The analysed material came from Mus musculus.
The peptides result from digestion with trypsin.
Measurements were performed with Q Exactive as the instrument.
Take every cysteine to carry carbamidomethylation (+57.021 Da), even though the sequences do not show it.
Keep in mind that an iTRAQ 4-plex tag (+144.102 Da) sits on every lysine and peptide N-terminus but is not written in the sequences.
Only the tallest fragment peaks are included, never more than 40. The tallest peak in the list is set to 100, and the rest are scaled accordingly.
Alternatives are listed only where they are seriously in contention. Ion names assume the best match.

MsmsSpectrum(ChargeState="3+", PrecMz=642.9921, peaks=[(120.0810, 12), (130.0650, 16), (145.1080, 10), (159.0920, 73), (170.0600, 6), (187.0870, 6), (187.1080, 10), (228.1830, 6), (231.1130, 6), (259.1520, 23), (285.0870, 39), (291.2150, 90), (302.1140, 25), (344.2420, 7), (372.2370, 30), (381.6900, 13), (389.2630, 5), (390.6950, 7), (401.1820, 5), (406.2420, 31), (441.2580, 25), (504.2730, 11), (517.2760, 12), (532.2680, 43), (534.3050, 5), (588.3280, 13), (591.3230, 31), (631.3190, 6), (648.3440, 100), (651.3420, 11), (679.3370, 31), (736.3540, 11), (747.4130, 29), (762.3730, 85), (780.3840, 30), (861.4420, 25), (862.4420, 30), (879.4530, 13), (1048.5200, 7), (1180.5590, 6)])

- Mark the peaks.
  291.2150  y1 +K
406.2420  y2 +D
534.3050  y3 +Q
591.3230  y4 +G
648.3440  y5 +G
747.4130  y6 +V
862.4420  y7 +D
1048.5200  y8 +W
259.1520  b1 +N
372.2370  b2 +I
532.2680  b3 +C
679.3370  b4 +F
780.3840  b5 +T
879.4530  b6 +V
1180.5590  b8 +WD
517.2760  y3-NH3
631.3190  y5-NH3
762.3730  b5-H2O
861.4420  b6-H2O
344.2420  a2
504.2730  a3
651.3420  a4
302.1140  WD internal
401.1820  VWD internal
120.0810  imm. F
159.0920  imm. W
145.1080  tag ion

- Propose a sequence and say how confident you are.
  1. NICFTVWDVGGQDK | 99%

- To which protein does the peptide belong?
  ADP-ribosylation factor 4 (Arf4, P61750), residues 60 to 73; the same sequence is also encoded elsewhere (other genes: 1).

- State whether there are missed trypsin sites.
  None were missed.

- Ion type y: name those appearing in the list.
  y1, y2, y3, y4, y5, y6, y7 and y8.

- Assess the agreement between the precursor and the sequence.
  The error is -0.2 ppm, given a calculated m/z of 642.9922.